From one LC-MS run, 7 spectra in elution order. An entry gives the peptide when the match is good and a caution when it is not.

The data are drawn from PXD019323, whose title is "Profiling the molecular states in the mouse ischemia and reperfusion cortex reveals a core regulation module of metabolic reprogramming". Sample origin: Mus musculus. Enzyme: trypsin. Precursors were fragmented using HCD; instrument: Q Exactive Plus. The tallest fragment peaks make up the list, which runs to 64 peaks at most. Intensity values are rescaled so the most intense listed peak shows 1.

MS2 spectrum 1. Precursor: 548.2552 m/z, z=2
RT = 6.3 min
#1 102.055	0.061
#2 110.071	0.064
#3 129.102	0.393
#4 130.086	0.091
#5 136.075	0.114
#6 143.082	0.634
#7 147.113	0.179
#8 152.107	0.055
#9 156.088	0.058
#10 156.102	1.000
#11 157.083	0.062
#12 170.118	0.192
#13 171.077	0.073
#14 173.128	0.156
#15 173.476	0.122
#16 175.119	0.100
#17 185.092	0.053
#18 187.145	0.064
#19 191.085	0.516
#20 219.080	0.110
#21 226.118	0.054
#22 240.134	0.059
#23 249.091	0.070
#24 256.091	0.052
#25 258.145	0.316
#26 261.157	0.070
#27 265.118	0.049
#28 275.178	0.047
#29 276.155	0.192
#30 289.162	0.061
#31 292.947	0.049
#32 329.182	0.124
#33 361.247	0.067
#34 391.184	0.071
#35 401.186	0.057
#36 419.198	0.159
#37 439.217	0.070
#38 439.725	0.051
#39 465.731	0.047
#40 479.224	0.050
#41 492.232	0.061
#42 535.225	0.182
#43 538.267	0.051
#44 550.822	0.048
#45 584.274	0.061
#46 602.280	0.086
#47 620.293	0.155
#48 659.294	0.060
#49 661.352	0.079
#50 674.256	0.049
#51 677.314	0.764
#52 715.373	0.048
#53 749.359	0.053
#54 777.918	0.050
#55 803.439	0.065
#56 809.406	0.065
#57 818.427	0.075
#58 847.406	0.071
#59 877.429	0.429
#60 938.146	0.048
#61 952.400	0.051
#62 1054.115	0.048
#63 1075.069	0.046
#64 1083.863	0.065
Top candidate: TM(ox)ADGNEK(hib)K - 40%
What each peak is: 102.055: Imm-E, 129.102: y1-H2O, 130.086: y1-NH3, 147.113: y1, 185.092: b2-CH4SO, 249.091: b2, 361.247: y2, 661.352: y5, 847.406: y7

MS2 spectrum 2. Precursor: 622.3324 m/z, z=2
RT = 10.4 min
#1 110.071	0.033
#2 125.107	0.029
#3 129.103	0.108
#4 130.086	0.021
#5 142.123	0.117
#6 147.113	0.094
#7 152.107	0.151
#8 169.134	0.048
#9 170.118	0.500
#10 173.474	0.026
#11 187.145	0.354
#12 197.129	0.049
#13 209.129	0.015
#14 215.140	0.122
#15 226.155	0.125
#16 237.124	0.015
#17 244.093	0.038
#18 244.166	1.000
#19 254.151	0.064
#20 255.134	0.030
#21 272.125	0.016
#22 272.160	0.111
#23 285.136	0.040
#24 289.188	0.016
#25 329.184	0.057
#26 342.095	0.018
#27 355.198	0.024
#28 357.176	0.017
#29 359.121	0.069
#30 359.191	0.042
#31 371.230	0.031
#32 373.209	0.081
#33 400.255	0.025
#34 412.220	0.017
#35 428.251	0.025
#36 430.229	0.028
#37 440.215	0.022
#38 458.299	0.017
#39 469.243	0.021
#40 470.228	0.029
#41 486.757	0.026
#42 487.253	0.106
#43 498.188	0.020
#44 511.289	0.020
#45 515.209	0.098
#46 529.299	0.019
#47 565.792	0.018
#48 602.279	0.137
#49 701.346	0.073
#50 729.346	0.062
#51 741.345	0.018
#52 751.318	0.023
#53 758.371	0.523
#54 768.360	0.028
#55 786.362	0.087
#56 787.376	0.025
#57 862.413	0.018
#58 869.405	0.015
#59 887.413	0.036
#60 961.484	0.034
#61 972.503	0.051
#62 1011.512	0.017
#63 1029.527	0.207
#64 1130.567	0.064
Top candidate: LTGK(hib)GVDQDPK - 90%
Chemical formula: C53H90N14O20
Backbone bonds with an ion: 10 of 10
What each peak is: 129.103: y1-H2O, 130.086: y1-NH3, 147.113: y1, 187.145: a2, 197.129: b2-H2O, 215.140: b2, 226.155: y2-H2O, 244.093: DQ internal, 244.166: y2, 254.151: b3-H2O, 272.125: GVD internal, 272.160: b3, 329.184: GK(hib)G internal, 355.198: TGK(hib)-H2O internal, 359.121: DQD internal, 359.191: y3, 371.230: K(hib)GV internal, 373.209: TGK(hib) internal, 428.251: GK(hib)GV internal, 430.229: TGK(hib)G internal, 469.243: y4-H2O, 470.228: y4-NH3, 486.757: y8++, 487.253: y4, 565.792: y10++, 602.279: y5, 701.346: y6, 741.345: y7-NH3, 758.371: y7, 972.503: y8, 1011.512: y9-H2O, 1029.527: y9, 1130.567: y10

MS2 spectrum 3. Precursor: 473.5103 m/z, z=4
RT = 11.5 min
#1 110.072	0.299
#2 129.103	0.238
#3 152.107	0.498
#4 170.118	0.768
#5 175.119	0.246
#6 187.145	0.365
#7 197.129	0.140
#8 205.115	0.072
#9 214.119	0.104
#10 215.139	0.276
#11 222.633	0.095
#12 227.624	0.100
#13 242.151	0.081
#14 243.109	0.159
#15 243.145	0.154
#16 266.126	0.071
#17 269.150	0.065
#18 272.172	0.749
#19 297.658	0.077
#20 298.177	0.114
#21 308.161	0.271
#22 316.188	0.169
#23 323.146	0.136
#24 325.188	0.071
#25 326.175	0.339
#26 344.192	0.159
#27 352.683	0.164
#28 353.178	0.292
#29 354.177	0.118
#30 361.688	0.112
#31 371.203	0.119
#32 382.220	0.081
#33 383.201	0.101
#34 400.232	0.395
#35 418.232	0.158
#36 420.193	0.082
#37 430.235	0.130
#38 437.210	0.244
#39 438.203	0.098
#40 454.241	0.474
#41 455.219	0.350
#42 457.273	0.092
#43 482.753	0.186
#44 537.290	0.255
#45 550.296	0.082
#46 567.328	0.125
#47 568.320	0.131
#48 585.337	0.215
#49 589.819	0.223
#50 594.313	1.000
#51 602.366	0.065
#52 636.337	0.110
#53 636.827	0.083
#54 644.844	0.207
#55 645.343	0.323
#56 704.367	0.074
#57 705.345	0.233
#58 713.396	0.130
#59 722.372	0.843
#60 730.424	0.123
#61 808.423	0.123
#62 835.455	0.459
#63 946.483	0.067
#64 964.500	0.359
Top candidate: KNQTLQK(hib)EIQGHQPR - 90%
Chemical formula: C80H135N27O26
Backbone bonds with an ion: 12 of 14
What each peak is: 110.072: Imm-H, 175.119: y1, 187.145: TL-CO internal, 197.129: TL-H2O internal, 215.139: TL internal, 227.624: b4-H2O++, 242.151: LQ internal, 243.109: NQ internal, 243.145: b2, 266.126: HQ internal, 269.150: y4++, 272.172: y2, 297.658: y5++, 323.146: QGH internal, 353.178: y6-NH3++, 354.177: b3-NH3, 361.688: y6++, 371.203: b3, 382.220: y3-H2O, 383.201: y3-NH3, 400.232: y3, 418.232: y7++, 454.241: b4-H2O, 482.753: y8++, 537.290: y4, 550.296: y13+++, 567.328: b5-H2O, 585.337: b5, 589.819: y9++, 594.313: y5, 644.844: y10-H2O++, 645.343: y10-H2O++ isotope, 705.345: y6-NH3, 713.396: b6, 722.372: y6, 835.455: y7, 946.483: y8-H2O, 964.500: y8

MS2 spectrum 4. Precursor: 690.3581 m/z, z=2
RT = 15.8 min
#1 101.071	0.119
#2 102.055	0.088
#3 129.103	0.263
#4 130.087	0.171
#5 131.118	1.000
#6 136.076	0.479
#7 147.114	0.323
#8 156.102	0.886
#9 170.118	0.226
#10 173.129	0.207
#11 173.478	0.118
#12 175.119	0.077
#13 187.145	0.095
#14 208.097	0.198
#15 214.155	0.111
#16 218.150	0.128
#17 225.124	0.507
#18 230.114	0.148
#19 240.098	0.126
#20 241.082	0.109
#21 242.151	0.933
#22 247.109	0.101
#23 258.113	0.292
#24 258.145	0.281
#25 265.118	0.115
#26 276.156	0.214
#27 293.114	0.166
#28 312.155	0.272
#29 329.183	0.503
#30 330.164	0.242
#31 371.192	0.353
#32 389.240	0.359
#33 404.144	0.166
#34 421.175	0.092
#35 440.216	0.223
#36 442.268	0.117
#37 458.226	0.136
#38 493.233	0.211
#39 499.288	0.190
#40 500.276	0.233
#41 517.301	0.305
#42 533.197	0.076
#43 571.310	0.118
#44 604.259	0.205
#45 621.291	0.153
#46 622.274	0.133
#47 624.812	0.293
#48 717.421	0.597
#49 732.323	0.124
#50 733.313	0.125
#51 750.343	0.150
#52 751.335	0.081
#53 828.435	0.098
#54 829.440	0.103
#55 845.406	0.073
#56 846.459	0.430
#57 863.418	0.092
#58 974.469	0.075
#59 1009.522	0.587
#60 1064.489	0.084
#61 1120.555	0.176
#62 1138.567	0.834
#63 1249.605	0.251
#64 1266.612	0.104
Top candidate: IQEYEK(lac)QLEK - 90%
Chemical formula: C61H98N14O22
Backbone bonds with an ion: 9 of 9
What each peak is: 101.071: Imm-Q, 102.055: Imm-E, 129.103: y1-H2O, 130.087: y1-NH3, 136.076: Imm-Y, 147.114: y1, 214.155: a2, 225.124: b2-NH3, 242.151: b2, 258.145: y2-H2O, 265.118: EY-CO internal, 276.156: y2, 293.114: EY internal, 312.155: EK(lac)-H2O internal, 329.183: K(lac)Q internal, 330.164: EK(lac) internal, 371.192: b3, 389.240: y3, 421.175: QEY internal, 440.216: EK(lac)Q-H2O internal, 442.268: K(lac)QL internal, 458.226: EK(lac)Q internal, 493.233: YEK(lac) internal, 499.288: y4-H2O, 500.276: y4-NH3, 517.301: y4, 571.310: EK(lac)QL internal, 621.291: YEK(lac)Q internal, 622.274: EYEK(lac) internal, 624.812: y9-H2O++, 717.421: y5, 829.440: y6-NH3, 845.406: b6-H2O, 846.459: y6, 863.418: b6, 1009.522: y7, 1120.555: y8-H2O, 1138.567: y8, 1249.605: y9-NH3, 1266.612: y9

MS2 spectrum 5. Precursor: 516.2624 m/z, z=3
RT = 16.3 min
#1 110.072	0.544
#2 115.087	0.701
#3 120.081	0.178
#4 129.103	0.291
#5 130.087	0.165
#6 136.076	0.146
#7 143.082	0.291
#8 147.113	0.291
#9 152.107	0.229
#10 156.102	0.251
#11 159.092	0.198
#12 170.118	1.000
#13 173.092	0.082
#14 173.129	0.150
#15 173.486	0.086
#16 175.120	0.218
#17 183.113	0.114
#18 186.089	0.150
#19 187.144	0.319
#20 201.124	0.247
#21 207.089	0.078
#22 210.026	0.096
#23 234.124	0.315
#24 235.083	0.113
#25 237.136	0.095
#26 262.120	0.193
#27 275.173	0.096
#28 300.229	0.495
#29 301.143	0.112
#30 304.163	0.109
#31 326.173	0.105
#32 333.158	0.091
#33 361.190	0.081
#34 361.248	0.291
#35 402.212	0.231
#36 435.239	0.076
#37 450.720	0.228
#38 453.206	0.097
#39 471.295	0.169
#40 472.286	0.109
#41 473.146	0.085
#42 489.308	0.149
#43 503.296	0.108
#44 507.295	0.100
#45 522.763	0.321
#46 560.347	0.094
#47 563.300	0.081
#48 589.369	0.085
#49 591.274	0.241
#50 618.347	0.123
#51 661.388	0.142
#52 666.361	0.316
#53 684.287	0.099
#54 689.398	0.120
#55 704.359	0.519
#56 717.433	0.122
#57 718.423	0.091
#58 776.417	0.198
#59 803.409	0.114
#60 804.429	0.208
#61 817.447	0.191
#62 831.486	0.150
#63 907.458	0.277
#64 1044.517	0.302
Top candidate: AANFVHMDTAQK(hib)K - 90%
Chemical formula: C67H107N19O21S
Backbone bonds with an ion: 9 of 12
What each peak is: 110.072: Imm-H, 115.087: a2, 120.081: Imm-F, 129.103: y1-H2O, 130.087: y1-NH3, 143.082: b2, 147.113: y1, 333.158: ANF internal, 361.190: NFV internal, 361.248: y2, 471.295: y3-H2O, 489.308: y3, 522.763: y8++, 560.347: y4, 661.388: y5, 776.417: y6, 907.458: y7, 1044.517: y8

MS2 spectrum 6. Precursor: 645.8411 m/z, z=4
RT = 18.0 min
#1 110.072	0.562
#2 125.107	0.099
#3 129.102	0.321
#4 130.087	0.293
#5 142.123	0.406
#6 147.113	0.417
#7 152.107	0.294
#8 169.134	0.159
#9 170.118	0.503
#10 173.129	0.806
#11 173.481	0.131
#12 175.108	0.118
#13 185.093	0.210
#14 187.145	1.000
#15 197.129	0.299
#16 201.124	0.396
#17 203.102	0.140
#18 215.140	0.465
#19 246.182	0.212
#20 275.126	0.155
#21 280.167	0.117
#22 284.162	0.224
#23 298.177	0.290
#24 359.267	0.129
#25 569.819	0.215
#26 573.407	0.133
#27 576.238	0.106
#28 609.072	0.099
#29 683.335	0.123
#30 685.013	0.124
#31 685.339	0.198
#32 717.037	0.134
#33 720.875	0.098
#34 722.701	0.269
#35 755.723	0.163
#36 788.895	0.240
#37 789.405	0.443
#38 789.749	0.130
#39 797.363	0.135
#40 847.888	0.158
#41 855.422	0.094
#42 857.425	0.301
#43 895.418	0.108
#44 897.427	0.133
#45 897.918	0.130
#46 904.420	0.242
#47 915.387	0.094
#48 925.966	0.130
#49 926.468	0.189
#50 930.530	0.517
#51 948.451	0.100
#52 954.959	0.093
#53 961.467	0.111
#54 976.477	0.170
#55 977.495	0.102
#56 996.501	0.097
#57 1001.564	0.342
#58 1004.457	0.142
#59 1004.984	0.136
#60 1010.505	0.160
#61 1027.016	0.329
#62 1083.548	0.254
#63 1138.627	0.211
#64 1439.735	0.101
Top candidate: LTTVLTTHHHWDHAGGNEK(hib)LVK - 90%
Chemical formula: C115H178N34O34
Backbone bonds with an ion: 16 of 21
What each peak is: 110.072: Imm-H, 129.102: y1-H2O, 130.087: y1-NH3, 147.113: y1, 173.129: TV-CO internal, 175.108: TT-CO internal, 185.093: TT-H2O internal, 187.145: a2, 197.129: b2-H2O, 201.124: TV internal, 203.102: TT internal, 215.140: b2, 246.182: y2, 275.126: HH internal, 298.177: b3-H2O, 359.267: y3, 569.819: y10++, 573.407: y4, 685.013: y17+++, 722.701: y18+++, 755.723: y19+++, 788.895: y13++, 789.405: y20+++, 857.425: y14++, 925.966: y15++, 926.468: y15++ isotope, 930.530: y8, 976.477: y16++, 1001.564: y9, 1027.016: y17++, 1083.548: y18++, 1138.627: y10, 1439.735: y12

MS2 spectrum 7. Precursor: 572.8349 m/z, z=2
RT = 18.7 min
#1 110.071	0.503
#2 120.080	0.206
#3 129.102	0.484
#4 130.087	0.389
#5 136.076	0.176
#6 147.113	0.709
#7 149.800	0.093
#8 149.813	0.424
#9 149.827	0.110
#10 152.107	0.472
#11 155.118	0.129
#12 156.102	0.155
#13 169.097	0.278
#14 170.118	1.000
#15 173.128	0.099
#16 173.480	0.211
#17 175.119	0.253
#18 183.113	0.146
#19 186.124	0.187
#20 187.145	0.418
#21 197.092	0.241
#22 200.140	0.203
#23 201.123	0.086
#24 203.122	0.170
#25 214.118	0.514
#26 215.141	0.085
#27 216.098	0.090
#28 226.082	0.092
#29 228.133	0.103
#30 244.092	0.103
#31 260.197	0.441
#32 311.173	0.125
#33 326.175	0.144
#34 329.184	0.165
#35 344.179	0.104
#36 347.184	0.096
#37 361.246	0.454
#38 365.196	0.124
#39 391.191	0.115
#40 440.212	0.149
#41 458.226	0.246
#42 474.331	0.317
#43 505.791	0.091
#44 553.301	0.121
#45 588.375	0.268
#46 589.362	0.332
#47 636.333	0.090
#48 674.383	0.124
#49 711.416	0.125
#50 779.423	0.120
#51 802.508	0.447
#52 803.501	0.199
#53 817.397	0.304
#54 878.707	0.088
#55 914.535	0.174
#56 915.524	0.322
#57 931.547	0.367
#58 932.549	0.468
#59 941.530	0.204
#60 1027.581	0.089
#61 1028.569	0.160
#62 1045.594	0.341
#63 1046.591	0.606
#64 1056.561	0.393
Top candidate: VNEK(hib)NLTLK - 90%
Chemical formula: C50H89N13O17
Backbone bonds with an ion: 8 of 8
What each peak is: 129.102: y1-H2O, 130.087: y1-NH3, 147.113: y1, 186.124: a2, 197.092: b2-NH3, 214.118: b2, 260.197: y2, 311.173: NLT-H2O internal, 329.184: NLT internal, 361.246: y3, 458.226: NEK(hib) internal, 474.331: y4, 588.375: y5, 802.508: y6, 931.547: y7, 1027.581: y8-H2O, 1028.569: y8-NH3, 1045.594: y8